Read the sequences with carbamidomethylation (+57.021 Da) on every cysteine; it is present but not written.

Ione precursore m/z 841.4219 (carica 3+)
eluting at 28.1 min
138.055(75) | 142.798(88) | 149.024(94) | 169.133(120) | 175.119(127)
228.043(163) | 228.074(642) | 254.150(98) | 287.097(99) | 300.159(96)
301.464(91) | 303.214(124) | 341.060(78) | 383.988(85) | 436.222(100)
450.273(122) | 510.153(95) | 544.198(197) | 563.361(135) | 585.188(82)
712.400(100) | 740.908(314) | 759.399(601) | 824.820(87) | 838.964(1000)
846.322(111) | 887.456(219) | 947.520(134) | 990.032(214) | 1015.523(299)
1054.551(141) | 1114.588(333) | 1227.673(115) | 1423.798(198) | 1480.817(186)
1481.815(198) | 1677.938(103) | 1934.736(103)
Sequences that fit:
1. GNDQESSQPVGPVIVQQPTEEKR (prob. 0.99)
PTMs: none
Molecular formula: C105H172N32O40
Mass error: +1.2 ppm
Intensity explained: 67%
Cleavages seen: 13 of 22
Assigned peaks:
  175.119 y1+
  254.150 internal PVG
  287.097 b3+
  303.214 y2+
  450.273 internal PVGPV
  544.198 b5+
  712.400 y12++
  740.908 y13++
  759.399 y6+
  838.964 y15++
  846.322 b8+
  887.456 y7+
  990.032 y18++
  1015.523 y8+
  1054.551 y19++
  1114.588 y9+
  1227.673 y10+
  1423.798 y12+
  1480.817 y13+
  1481.815 y13+ 13C

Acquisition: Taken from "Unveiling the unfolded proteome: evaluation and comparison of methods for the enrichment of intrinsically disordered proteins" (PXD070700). organism=Homo sapiens. Sample conditions: strain: MDA-MB-231; material: cells; health: breast adenocarcinoma; medium: DMEM with 10% fetal bovine serum; extract: perchloric acid extraction (5%). Digestion was done with trypsin. Recorded with HCD fragmentation (instrument: Orbitrap Exploris 240).